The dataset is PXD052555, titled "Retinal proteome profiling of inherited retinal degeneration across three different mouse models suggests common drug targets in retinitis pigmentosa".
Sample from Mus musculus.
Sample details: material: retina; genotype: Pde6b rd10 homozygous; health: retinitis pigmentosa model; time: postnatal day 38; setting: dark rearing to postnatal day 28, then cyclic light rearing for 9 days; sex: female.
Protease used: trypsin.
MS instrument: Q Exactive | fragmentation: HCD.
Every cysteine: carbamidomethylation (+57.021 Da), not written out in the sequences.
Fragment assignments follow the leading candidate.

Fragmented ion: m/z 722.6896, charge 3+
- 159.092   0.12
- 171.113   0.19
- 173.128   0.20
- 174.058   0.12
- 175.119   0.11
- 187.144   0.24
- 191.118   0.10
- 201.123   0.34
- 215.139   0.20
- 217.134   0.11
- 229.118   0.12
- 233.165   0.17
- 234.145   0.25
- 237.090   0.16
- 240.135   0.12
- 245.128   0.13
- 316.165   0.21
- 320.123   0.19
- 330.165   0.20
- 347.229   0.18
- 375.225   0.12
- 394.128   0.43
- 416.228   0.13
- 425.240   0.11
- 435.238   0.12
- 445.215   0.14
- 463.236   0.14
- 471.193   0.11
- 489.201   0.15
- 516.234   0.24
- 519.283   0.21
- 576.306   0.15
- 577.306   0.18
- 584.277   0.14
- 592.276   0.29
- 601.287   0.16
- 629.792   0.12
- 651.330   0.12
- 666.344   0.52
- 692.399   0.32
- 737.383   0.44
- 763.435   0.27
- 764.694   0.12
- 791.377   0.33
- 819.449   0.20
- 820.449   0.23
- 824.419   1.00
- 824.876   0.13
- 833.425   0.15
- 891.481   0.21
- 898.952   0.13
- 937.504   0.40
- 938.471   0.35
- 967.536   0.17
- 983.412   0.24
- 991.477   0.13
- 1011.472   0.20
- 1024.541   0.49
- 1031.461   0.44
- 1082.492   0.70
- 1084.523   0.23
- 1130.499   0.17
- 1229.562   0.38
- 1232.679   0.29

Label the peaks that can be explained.
234.145 y2 +SK
347.229 y3 +L
519.283 y5 +GD
666.344 y6 +F
737.383 y7 +A
824.419 y8 +S
937.504 y9 +L
171.113 b2 +VA
1082.492 b10
1229.562 b11 +F
240.135 b3-H2O
833.425 b8-H2O
320.123 internal FGD

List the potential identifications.
VASILHDDCAFLSAFGDLSK [confident]